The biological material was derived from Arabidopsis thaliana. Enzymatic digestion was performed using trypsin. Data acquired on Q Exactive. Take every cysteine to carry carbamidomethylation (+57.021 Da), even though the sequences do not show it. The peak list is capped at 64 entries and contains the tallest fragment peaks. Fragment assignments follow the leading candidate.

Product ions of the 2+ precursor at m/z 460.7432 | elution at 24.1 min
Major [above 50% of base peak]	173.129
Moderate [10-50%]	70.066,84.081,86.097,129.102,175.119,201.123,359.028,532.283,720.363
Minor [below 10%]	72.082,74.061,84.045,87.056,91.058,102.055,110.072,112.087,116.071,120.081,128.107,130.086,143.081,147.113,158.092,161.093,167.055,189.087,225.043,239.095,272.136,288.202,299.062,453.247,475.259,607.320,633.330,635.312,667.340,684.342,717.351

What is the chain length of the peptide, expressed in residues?
It contains 9 residues.

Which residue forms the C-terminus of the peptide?
Arginine (R).

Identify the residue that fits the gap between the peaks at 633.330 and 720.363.
The spacing comes out at 87.033. That corresponds to serine (S), residue mass 87.032.

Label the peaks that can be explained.
y(1): 175.119
y(4): 475.259
y(5): 532.283
y(6): 633.330
y(7): 720.363
b(2): 201.123
y(1)-NH3: 158.092
y(2)-NH3: 272.136
a(2): 173.129
int. ST-CO: 161.093
int. ST: 189.087
imm. V: 72.082
imm. T: 74.061
imm. L/I: 86.097
imm. N: 87.056
imm. R-NH3: 112.087

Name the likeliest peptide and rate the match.
SLSTGSVNR, 99%

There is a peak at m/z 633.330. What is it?
The peak at m/z 633.330 comes from y(6), that is, the last 6 residues (TGSVNR), charge 1+.

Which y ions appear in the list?
y1, y4, y5, y6 and y7.

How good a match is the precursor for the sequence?
The computed m/z is 460.7434; the error is therefore -0.5 ppm.

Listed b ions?
b2.